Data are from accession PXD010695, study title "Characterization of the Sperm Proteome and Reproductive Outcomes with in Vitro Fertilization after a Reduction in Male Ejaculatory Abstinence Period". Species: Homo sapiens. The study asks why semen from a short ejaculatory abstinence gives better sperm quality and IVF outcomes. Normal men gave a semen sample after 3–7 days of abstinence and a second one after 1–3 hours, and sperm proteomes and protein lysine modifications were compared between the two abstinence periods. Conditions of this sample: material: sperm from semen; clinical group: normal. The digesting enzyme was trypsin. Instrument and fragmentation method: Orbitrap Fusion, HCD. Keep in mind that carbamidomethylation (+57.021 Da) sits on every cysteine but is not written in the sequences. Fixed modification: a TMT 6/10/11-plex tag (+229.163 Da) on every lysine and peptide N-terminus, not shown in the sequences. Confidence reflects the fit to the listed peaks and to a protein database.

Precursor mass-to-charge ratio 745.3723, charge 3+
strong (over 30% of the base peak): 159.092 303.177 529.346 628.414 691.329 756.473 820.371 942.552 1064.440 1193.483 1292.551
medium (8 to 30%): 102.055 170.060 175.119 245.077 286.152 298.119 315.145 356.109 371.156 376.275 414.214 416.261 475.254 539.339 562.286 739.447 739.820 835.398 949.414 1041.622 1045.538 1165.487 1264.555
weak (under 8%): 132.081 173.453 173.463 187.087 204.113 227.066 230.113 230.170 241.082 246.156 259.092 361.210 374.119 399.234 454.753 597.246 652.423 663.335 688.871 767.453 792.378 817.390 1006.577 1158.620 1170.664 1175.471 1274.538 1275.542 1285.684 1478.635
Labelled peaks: 175.119 y1, 246.156 y2, 303.177 y3, 416.261 y4, 529.346 y5, 628.414 y6, 756.473 y7, 942.552 y8, 1041.622 y9, 1170.664 y10, 1285.684 y11, 361.210 b1, 475.254 b2, 562.286 b3, 691.329 b4, 820.371 b5, 949.414 b6, 1064.440 b7, 1193.483 b8, 1292.551 b9, 1478.635 b10, 286.152 y3-NH3, 399.234 y4-NH3, 739.447 y7-NH3, 1175.471 b8-H2O, 1274.538 b9-H2O, 663.335 a4, 792.378 a5, 1165.487 a8, 1264.555 a9, 227.066 int ED-H2O, 241.082 int EE-H2O, 245.077 int ED, 259.092 int EE, 315.145 int WQ, 356.109 int EED-H2O, 374.119 int EED, 414.214 int VWQ, 102.055 imm. E, 159.092 imm. W, 230.170 whole tag, 1275.542 b9-H2O M+1
Interpretation: MNSEEEDEVWQVIIGAR
Chance of being right: 99%
Monoisotopic mass: 2233.0888 Da
Error: +2.8 ppm
Explained intensity: 86%
Cleavages seen: 16 of 16
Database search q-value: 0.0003
Source protein: Diablo IAP-binding mitochondrial protein (DIABLO, Q9NR28)
Residues: 124-140
Species: Homo sapiens
Neutral mass: 2233.095 Da
Looks chimeric with: DSNSTTPLIFVLSPGTDPAADLYK (4+), giving 376.275 y1, 539.339 y2, 652.423 y3, 767.453 y4, 835.398 b6, 1006.577 y7, 1045.538 b8, 1158.620 b9